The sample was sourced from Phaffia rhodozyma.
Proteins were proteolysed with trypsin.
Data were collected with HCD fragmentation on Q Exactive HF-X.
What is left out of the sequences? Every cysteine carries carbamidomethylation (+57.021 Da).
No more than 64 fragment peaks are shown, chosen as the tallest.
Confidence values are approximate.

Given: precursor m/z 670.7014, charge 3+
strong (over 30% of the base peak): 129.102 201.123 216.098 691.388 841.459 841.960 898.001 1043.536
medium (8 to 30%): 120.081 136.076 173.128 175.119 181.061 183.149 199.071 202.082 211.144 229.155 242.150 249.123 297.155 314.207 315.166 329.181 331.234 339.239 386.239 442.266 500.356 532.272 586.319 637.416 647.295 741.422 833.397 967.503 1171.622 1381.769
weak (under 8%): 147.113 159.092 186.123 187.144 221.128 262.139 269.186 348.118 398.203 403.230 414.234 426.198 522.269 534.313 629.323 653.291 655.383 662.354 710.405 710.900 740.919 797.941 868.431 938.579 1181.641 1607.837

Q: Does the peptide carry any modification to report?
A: Modifications to report: none.

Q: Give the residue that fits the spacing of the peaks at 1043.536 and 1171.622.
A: A residue mass of 128.095, that of lysine (K), matches the observed gap of 128.086.

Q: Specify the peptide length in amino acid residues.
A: 18 amino acid residues.

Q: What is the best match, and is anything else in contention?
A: {"SQLSNVPIKPLSVDELDR": "99%"}

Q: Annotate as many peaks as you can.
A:
- 173.128: LS-CO internal
- 175.119: y1
- 183.149: PI-CO internal
- 199.071: b2-NH3
- 201.123: LS internal
- 202.082: SN internal
- 211.144: PI internal
- 216.098: b2
- 242.150: QL internal
- 297.155: LSN-H2O internal
- 315.166: LSN internal
- 329.181: b3
- 339.239: PIK internal
- 398.203: b4-H2O
- 403.230: y3
- 414.234: LSNV internal
- 522.269: y9^2
- 532.272: y4
- 586.319: y10^2
- 629.323: b6
- 647.295: y5
- 691.388: y12^2
- 740.919: y13^2
- 741.422: y13^2 13C
- 797.941: y14^2
- 833.397: y7
- 841.459: y15^2
- 841.960: y15^2 13C
- 898.001: y16^2
- 1043.536: y9
- 1171.622: y10
- 1381.769: y12

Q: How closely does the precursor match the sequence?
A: We calculate m/z 670.7004, so the error is +1.5 ppm.

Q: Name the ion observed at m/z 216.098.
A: m/z 216.098: b2, the first 2 residues (SQ), charge 1+.

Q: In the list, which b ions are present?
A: b2, b3 and b6.